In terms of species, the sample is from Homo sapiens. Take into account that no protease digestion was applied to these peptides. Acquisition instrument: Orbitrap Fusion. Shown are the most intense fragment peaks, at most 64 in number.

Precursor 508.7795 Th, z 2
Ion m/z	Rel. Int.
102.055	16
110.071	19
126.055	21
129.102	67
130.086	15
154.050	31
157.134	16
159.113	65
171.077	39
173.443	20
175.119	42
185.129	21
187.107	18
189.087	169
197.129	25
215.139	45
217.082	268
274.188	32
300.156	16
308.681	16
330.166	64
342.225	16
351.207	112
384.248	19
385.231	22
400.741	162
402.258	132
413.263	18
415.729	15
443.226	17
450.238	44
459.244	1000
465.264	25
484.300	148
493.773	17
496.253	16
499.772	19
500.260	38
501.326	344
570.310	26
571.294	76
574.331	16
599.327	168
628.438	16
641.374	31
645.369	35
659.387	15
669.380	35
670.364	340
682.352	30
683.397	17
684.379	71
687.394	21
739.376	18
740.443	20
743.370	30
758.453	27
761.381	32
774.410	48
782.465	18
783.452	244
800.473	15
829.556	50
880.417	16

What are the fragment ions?
274.188,y2 +RV
501.326,y4 +AR
308.681,y5++ +D
687.394,y6 +A
800.473,y7 +L
400.741,y7++
465.264,y8++ +E
217.082,b2 +SE
330.166,b3 +L
743.370,b7
450.238,b8++ +R
413.263,y3-NH3
484.300,y4-NH3
599.327,y5-NH3
669.380,y6-H2O
670.364,y6-NH3
782.465,y7-H2O
783.452,y7-NH3
189.087,a2
499.772,precursor-H2O++
500.260,precursor-NH3++
157.134,int. LA-CO
185.129,int. LA
300.156,int. LAD
384.248,int. ARR
102.055,imm. E

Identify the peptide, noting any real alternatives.
SELADARRV
Chance of being right: 0.99
Competing matches: none found

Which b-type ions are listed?
b2, b3, b7 and b8.

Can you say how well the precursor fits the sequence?
The mass error is +3.3 ppm, as the calculated m/z is 508.7778.

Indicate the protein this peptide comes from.
Lamin-B2 (LMNB2, Q03252), residues 98 to 106.

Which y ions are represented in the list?
y2, y4, y5, y6, y7 and y8.